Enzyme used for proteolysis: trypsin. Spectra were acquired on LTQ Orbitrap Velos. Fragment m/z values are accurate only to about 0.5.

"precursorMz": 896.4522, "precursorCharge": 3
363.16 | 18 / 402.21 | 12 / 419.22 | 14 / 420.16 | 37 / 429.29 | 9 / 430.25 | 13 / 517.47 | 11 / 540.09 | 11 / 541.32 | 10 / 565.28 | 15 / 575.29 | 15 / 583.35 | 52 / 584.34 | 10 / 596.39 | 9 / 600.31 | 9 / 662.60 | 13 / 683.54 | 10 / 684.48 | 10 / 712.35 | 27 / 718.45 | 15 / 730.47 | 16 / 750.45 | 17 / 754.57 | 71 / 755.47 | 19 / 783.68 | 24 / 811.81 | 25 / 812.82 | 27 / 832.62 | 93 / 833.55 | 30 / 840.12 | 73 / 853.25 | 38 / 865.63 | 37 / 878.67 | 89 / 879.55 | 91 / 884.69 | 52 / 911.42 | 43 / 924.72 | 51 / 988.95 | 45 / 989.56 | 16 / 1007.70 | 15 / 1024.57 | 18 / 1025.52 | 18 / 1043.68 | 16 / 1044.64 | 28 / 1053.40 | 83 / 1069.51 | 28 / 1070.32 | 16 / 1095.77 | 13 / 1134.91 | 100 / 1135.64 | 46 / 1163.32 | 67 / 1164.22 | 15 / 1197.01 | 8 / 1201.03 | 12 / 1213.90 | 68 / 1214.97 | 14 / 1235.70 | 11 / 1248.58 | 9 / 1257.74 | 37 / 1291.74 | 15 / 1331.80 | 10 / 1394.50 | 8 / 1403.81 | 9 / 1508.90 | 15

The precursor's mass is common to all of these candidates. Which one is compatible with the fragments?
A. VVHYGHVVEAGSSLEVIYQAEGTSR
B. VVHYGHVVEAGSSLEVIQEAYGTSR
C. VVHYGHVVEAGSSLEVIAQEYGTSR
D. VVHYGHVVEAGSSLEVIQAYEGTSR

C, namely VVHYGHVVEAGSSLEVIAQEYGTSR.

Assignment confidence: 99%
Peak identities:
363.16 y3
402.21 y4-H2O
420.16 y4
565.28 y5-H2O
583.35 y5
584.34 y5 13C
683.54 y12++
712.35 y6
730.47 y21+++
832.62 b16++
840.12 y7
911.42 y8
924.72 b18++
988.95 b19++
1024.57 y9
1053.40 b20++
1134.91 b21++
1163.32 b22++
1213.90 b23++
1235.70 b12